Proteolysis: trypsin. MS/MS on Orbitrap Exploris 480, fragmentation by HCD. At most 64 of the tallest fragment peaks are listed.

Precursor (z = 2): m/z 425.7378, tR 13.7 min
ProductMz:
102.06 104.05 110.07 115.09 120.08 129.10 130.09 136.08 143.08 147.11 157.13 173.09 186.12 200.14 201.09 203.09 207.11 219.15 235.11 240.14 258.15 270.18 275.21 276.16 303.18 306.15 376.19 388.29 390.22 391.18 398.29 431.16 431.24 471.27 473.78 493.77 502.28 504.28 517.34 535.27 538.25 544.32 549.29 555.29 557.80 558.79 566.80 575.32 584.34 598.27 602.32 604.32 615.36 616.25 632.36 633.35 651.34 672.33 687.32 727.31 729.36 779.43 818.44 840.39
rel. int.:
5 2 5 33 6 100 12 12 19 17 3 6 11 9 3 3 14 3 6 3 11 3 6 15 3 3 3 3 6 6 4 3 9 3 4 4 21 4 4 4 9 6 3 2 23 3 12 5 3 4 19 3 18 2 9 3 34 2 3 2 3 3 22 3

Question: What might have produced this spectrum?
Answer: AKLFDEK, high, 99%

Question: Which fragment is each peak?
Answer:
immonium E	102.06
immonium F	120.08
y1-H2O	129.10
y1-NH3	130.09
y1	147.11
b2	200.14
y2-H2O	258.15
y2	276.16
int(LFD)	376.19
y6^2+	390.22
y3	391.18
int(KLFD)	504.28
y4	538.25
b5	575.32
y5	651.34
y6	779.43
Probable second peptide in the scan: AYAIQAGR/2 at m/z 425.23, with b2 235.11, y3 303.18, b3 306.15, y4 431.24, y5 544.32, y6 615.36